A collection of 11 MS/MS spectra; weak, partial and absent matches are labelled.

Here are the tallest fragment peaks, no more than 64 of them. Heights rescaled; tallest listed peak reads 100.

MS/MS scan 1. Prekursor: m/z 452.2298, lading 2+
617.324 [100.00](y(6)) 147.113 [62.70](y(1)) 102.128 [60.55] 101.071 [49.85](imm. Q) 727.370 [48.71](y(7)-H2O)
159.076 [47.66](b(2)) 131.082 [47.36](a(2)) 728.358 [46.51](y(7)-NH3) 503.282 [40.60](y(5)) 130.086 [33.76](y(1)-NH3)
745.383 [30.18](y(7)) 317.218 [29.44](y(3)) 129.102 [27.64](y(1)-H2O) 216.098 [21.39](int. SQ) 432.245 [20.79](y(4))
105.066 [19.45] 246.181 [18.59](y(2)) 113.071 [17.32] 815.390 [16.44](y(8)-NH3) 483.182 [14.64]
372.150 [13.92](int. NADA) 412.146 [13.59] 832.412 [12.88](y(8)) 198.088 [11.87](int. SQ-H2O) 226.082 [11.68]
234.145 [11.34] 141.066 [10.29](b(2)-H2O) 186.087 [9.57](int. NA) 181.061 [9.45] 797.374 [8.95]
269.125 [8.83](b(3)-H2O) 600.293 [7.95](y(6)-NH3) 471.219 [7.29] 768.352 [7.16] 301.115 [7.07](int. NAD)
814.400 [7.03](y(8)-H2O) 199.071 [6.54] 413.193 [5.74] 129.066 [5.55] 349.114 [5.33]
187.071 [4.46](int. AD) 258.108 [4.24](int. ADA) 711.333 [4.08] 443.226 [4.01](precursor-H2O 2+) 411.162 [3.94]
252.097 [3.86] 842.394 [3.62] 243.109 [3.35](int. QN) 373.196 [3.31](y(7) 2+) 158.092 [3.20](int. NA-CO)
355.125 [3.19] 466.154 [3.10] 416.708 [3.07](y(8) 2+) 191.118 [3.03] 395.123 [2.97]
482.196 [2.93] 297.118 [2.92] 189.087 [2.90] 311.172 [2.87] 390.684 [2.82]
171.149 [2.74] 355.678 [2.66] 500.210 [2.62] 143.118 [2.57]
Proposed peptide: ASQNADAVK
How sure: 0.99
PTMs: none | Calculated mass: 902.4458 Da | Cleavages seen: 8 of 8 | Source protein: Apolipoprotein Eb (apoeb, O42364)

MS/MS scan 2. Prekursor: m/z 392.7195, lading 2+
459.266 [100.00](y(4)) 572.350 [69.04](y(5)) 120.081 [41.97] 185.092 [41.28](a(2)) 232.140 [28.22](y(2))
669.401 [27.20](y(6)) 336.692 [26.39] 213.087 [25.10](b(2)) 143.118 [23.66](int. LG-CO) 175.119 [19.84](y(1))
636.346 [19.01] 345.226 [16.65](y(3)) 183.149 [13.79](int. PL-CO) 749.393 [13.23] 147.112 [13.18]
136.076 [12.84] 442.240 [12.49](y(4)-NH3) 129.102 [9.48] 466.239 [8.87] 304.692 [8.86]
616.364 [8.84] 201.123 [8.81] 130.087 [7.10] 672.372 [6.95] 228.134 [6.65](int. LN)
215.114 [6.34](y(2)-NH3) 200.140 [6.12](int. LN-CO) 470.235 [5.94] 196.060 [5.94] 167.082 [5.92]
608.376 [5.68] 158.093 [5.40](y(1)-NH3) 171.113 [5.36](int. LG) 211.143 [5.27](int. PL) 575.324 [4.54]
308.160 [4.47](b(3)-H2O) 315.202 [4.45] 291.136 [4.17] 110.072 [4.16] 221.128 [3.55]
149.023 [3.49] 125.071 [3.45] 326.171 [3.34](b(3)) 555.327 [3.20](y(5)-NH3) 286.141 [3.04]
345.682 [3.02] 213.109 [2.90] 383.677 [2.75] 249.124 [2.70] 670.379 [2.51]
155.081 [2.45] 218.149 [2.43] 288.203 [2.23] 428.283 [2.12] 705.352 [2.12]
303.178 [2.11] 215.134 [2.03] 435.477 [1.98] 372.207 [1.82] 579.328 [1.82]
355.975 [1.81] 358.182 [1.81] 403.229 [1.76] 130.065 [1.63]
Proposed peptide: DPLNLGR
How sure: 0.95
PTMs: none | Calculated mass: 783.4239 Da | Cleavages seen: 6 of 6

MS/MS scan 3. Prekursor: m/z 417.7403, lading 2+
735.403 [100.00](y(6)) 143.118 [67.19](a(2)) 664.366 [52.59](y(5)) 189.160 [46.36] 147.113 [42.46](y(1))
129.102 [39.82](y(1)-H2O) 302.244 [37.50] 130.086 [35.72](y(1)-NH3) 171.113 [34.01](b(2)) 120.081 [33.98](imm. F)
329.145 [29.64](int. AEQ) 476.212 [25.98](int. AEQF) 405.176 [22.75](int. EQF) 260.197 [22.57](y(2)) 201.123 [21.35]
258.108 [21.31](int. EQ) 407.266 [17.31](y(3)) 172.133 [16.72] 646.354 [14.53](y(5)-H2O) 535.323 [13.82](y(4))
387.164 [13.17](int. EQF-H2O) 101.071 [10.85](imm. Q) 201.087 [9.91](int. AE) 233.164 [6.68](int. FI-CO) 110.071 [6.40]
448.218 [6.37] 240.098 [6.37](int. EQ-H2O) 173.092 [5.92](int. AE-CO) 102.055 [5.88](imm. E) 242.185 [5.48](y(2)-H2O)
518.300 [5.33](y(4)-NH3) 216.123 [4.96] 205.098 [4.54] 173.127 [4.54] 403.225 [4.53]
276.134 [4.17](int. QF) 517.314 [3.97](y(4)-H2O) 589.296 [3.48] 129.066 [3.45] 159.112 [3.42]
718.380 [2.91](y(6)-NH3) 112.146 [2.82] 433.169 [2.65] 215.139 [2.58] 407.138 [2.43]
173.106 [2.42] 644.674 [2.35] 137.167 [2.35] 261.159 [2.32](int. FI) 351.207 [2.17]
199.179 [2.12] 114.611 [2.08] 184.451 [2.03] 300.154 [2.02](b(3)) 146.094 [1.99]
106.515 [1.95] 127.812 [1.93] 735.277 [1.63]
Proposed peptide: VAEQFIK
How sure: 0.95
PTMs: none | Calculated mass: 833.4647 Da | Cleavages seen: 6 of 6 | Source protein: Macrophage-capping protein (scinla, A0JMJ1)

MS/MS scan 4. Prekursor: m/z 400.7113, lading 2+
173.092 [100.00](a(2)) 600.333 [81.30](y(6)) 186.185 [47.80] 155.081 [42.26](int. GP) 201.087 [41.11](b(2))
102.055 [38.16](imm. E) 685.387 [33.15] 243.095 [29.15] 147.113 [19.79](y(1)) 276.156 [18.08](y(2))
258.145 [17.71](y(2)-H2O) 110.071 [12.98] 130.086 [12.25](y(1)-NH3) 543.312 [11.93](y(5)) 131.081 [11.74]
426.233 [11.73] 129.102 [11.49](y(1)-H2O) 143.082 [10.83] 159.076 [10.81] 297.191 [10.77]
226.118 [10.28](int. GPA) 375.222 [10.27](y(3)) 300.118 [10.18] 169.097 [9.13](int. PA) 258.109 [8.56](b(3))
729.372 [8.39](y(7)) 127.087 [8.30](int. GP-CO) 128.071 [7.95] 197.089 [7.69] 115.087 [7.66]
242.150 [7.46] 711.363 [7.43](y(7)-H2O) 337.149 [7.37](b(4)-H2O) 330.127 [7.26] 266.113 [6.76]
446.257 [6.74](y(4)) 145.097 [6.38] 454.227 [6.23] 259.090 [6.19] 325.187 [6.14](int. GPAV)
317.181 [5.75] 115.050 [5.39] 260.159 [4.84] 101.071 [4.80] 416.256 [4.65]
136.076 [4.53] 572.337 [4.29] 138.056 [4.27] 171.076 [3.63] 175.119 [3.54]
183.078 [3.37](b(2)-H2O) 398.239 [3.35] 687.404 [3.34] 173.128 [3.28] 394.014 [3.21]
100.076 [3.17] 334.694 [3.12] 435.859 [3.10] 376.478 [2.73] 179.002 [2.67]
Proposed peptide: AEGPAVEK
How sure: 0.99
PTMs: none | Calculated mass: 799.4076 Da | Cleavages seen: 7 of 7 | Source protein: Vitellogenin 2 (vtg2, Q1MTC4)

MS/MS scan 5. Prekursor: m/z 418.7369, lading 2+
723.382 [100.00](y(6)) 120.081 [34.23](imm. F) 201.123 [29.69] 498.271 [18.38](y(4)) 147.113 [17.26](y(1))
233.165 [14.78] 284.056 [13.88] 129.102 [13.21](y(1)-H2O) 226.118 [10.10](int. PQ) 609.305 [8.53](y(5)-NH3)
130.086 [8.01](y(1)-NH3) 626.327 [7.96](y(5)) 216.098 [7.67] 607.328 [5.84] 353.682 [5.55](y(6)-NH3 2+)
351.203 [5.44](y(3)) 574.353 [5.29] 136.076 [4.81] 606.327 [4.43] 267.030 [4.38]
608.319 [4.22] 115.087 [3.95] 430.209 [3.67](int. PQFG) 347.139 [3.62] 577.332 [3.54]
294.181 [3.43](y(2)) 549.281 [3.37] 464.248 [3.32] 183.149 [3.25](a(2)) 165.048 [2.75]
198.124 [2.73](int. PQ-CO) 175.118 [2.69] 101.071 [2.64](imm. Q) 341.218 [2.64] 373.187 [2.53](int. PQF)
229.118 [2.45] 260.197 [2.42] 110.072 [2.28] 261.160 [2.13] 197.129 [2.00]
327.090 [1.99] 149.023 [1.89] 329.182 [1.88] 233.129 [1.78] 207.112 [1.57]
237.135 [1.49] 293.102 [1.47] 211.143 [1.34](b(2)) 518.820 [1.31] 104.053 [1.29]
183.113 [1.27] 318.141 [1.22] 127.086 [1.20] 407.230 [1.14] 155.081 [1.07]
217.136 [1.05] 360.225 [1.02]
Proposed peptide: LPQFGFK
How sure: 0.50
Runners-up: IPQFGFK [0.50]
These differ only by I and L, which have the same mass.

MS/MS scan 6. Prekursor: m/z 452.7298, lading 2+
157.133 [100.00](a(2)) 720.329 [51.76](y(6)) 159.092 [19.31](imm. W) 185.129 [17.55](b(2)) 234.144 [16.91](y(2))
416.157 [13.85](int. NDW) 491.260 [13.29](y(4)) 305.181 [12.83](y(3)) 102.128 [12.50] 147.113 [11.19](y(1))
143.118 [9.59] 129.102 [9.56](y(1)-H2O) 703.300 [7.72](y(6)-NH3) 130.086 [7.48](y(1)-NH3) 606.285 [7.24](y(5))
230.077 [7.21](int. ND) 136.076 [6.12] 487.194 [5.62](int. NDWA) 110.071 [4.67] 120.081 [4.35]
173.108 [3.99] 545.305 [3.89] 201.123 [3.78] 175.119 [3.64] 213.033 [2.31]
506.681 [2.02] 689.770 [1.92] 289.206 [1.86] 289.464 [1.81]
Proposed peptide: AINDWASK
How sure: 0.98
PTMs: none | Calculated mass: 903.4450 Da | Cleavages seen: 6 of 7 | Source protein: Serpin H1 (serpinh1a, A8WFU6)

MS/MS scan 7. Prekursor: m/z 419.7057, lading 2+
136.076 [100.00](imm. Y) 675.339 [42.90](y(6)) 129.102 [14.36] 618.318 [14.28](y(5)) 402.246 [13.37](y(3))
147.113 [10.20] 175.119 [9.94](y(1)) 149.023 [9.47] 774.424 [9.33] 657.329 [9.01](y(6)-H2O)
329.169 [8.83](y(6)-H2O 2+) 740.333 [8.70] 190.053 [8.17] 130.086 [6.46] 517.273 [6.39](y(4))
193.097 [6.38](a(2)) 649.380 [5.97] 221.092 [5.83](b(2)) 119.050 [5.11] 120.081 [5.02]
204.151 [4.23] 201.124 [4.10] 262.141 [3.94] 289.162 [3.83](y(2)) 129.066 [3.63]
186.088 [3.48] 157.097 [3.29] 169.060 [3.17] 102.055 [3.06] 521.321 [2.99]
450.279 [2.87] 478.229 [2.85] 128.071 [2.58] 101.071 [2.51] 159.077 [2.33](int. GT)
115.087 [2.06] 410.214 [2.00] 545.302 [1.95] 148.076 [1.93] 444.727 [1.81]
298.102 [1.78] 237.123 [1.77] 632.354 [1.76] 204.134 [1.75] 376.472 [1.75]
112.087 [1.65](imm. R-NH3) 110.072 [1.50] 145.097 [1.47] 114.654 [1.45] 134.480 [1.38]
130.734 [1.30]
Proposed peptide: YGTDLNR
How sure: 0.95
PTMs: none | Calculated mass: 837.3981 Da | Cleavages seen: 6 of 6 | Source protein: Sodium/potassium-transporting ATPase subunit alpha-1b isoform X1 (atp1a1b, A0AC58GEZ4)

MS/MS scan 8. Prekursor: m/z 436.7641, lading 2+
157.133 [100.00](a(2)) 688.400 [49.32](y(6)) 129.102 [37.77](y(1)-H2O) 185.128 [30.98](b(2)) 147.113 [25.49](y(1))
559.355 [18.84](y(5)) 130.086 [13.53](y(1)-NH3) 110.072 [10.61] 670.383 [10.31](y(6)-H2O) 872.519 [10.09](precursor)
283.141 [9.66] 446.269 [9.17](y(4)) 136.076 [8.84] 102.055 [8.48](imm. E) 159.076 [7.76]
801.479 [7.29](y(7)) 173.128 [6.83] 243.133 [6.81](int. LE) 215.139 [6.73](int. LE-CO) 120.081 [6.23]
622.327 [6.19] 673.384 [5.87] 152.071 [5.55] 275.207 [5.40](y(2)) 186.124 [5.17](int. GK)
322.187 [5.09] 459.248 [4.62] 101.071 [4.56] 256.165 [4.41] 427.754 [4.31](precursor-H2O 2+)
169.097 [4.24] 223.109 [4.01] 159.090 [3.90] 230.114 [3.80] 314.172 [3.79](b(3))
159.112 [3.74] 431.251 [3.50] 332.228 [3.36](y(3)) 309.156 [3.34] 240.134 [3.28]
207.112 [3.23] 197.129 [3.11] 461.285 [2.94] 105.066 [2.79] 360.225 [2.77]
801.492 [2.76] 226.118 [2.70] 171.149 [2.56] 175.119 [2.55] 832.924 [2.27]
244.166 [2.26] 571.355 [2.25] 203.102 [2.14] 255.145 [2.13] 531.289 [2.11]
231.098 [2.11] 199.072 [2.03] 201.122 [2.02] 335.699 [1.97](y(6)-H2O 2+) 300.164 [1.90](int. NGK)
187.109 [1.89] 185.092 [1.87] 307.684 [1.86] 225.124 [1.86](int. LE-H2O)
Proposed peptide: ALELNGKK
How sure: 0.99
PTMs: none | Calculated mass: 871.5127 Da | Cleavages seen: 7 of 7 | Source protein: Nucleolin (ncl, F1R6L6)

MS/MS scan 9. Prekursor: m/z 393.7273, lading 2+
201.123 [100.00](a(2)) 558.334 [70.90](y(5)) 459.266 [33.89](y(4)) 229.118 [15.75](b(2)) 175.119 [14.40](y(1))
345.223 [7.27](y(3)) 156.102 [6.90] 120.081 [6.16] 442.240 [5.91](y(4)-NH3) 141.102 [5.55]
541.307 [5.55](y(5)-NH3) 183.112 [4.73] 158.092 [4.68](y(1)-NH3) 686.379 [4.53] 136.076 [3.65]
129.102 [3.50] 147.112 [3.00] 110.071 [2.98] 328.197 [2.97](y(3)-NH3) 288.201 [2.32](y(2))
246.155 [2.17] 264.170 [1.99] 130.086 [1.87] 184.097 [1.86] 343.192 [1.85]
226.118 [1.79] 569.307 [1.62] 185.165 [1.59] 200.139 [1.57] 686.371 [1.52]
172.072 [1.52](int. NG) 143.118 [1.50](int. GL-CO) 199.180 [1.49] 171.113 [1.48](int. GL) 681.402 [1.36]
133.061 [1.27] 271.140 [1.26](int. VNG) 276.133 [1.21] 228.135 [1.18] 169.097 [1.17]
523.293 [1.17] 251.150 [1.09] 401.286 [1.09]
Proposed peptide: DIVNGLR
How sure: 0.85
PTMs: none | Calculated mass: 785.4396 Da | Cleavages seen: 5 of 6 | Source protein: F-actin-capping protein subunit beta (capzb, A0A8M3AUB3)

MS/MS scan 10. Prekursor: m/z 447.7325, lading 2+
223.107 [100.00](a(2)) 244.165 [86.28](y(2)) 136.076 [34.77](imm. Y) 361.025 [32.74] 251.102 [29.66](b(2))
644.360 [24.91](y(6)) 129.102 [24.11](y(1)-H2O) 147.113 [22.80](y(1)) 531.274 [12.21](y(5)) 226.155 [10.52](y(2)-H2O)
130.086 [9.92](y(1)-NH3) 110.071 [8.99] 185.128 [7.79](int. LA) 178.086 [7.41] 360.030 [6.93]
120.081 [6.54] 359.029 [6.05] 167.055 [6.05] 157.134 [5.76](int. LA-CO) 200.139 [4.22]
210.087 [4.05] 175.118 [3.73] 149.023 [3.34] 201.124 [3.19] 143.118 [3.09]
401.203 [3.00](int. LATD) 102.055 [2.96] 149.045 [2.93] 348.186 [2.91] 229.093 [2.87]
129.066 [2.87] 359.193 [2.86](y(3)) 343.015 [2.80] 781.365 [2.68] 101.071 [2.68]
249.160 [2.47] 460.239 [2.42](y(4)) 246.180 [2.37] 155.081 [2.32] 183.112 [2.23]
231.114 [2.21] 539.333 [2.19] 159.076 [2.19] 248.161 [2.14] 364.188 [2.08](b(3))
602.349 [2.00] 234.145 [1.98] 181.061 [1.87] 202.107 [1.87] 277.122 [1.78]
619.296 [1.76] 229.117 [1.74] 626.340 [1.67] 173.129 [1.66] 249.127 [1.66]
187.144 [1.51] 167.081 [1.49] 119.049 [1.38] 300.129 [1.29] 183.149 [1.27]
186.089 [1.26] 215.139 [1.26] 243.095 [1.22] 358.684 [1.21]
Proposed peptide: SYLATDPK
How sure: 0.95
PTMs: none | Calculated mass: 893.4494 Da | Cleavages seen: 6 of 7 | Source protein: Titin isoform X1 (ttn.2, A0AC58GHF7)

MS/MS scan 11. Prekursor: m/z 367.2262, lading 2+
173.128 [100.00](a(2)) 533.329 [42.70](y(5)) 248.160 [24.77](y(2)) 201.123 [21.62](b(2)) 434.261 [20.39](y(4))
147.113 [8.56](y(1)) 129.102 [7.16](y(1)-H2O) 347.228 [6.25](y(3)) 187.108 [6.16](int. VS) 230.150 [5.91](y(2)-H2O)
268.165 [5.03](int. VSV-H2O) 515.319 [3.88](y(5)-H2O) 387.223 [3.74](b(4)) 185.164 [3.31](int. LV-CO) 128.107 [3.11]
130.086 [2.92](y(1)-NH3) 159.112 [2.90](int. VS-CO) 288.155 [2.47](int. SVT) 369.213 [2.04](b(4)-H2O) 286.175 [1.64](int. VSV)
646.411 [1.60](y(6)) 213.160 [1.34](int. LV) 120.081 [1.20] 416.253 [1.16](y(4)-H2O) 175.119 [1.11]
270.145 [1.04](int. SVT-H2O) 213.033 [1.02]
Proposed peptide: SLVSVTK
How sure: 0.95
PTMs: none | Calculated mass: 732.4382 Da | Cleavages seen: 6 of 6 | Source protein: Heat shock protein HSP 90-beta (hsp90ab1, O57521)

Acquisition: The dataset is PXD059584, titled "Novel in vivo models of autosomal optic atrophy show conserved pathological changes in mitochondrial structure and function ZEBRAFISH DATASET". Sample species: Danio rerio. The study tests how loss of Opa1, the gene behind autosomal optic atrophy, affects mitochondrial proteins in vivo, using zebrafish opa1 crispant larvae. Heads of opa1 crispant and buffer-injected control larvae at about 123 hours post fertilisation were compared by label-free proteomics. The sample: material: larval heads. enzyme=trypsin. Data were collected on Q Exactive. Fragment m/z values are singly charged equivalents where a charge could be assigned, and as recorded otherwise.